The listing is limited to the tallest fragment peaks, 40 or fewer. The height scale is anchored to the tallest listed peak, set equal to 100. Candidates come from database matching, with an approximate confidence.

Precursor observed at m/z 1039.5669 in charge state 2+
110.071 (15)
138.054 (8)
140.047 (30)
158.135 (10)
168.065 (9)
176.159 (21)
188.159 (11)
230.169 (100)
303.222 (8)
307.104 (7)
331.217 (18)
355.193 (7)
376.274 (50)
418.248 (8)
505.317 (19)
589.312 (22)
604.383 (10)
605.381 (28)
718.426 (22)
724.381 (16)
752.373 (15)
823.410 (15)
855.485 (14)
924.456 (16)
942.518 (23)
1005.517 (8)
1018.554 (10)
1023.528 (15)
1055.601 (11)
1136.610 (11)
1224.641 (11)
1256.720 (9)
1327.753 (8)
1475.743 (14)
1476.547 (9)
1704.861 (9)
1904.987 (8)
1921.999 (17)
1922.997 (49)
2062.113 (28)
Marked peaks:
y1 376.274
y2 505.317
y3 604.383
y4 718.426
y5 855.485
y6 942.518
y7 1055.601
b1 331.217
b2 418.248
b4 589.312
b5 752.373
b6 823.410
b7 924.456
b8 1023.528
b9 1136.610
b8-H2O 1005.517
a1 303.222
a5 724.381
H immonium 110.071
intact tag 230.169
Proposed peptide: [+229.1629]-TSGNYATVISHNVEK[+229.1629]
Estimated confidence: 99%
Alternative assignments: none found
Chemical formula: C85[13C]8H150N22[15N]2O29
Intensity explained: 58%
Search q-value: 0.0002
Stretches of unproven order: G3-N4

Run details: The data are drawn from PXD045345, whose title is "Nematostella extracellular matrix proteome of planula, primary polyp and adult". organism=Nematostella vectensis. Sample details: material: decellularized mesoglea (extracellular matrix). The protease here was trypsin. What were the spectra measured on? Q Exactive.